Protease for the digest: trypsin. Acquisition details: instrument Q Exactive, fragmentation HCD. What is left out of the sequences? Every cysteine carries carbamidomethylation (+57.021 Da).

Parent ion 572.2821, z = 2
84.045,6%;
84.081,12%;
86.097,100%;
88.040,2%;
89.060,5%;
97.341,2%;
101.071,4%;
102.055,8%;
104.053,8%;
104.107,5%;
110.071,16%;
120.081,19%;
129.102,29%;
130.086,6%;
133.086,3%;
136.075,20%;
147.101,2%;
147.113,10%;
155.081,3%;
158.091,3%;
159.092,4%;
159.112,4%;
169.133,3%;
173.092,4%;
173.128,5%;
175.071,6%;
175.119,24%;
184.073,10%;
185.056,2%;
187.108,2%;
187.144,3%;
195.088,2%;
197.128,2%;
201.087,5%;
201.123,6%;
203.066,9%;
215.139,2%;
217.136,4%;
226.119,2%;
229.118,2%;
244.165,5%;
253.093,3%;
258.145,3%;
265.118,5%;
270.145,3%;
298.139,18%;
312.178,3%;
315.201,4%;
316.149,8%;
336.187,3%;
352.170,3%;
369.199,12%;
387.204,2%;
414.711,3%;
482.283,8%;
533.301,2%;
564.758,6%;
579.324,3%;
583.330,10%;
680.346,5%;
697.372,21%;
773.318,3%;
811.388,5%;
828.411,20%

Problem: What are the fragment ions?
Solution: y1 (175.119) | y2 (312.178) | y3 (369.199) | y4 (482.283) | y5 (583.330) | y6 (697.372) | y7 (828.411) | y7++ (414.711) | b2 (203.066) | b3 (316.149) | y1-NH3 (158.091) | y3-NH3 (352.170) | y6-NH3 (680.346) | y7-NH3 (811.388) | b2-H2O (185.056) | b3-H2O (298.139) | a1 (88.040) | a2 (175.071) | SI-CO internal (173.128) | TI-CO internal (187.144) | GH internal (195.088) | TI-H2O internal (197.128) | SI internal (201.123) | TI internal (215.139) | Imm-L/I (86.097) | Imm-M (104.053) | Imm-H (110.071)

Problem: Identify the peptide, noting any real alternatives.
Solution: DSIMNTIGHR
Confidence: secure

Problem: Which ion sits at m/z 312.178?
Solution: What appears at m/z 312.178 is y2, namely the last 2 residues (HR), charge 1+.

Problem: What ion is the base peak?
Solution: That's Imm-L/I at m/z 86.097, in other words the immonium ion of leucine or isoleucine.

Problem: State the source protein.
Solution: Enoyl-CoA delta isomerase 1, mitochondrial (ECI1, A0A8D0QJI7), residues 203 to 212 (shared; other genes: 2).

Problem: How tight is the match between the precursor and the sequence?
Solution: Error in ppm: -0.5 (calculated m/z 572.2824).